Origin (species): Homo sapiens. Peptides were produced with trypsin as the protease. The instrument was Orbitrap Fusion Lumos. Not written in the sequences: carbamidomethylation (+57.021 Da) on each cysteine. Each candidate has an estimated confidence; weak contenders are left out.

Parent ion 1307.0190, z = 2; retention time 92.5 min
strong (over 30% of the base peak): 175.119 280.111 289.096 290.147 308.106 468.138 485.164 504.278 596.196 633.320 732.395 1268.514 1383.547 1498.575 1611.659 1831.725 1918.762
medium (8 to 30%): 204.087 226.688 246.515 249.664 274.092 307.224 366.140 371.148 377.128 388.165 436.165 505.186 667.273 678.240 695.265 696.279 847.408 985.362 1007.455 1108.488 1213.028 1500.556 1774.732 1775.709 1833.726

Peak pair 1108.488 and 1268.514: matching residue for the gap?
Subtraction gives 160.026, which matches the residue mass of cysteine (C) with carbamidomethylation (160.031).

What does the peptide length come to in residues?
Residues: 21.

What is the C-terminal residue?
Residue: arginine (R).

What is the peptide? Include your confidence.
CFCQVSGYLDDCTCDVETIDR
Estimated probability: 99%
Alternative assignments: none in contention

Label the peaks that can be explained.
y(1) at 175.119; a(2) at 280.111; CQ internal at 289.096; y(2) at 290.147; b(2) at 308.106; CQV internal at 388.165; FCQ internal at 436.165; b(3) at 468.138; y(4) at 504.278; b(4) at 596.196; y(5) at 633.320; b(5)-NH3 at 678.240; b(5) at 695.265; y(6) at 732.395; y(7) at 847.408; b(8)-NH3 at 985.362; y(8) at 1007.455; y(9) at 1108.488; y(10) at 1268.514; y(11) at 1383.547; y(12) at 1498.575; y(13) at 1611.659; y(14) at 1774.732; y(15) at 1831.725; y(16) at 1918.762

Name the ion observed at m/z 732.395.
Ion y(6) is the peak at m/z 732.395: the last 6 residues (VETIDR), charge 1+.

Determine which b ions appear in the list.
b2, b3, b4 and b5.

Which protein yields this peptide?
ERO1-like protein alpha (ERO1A, Q96HE7), residues 35 to 55.

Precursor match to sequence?
Error -2.0 ppm vs. calculated m/z 1307.0217.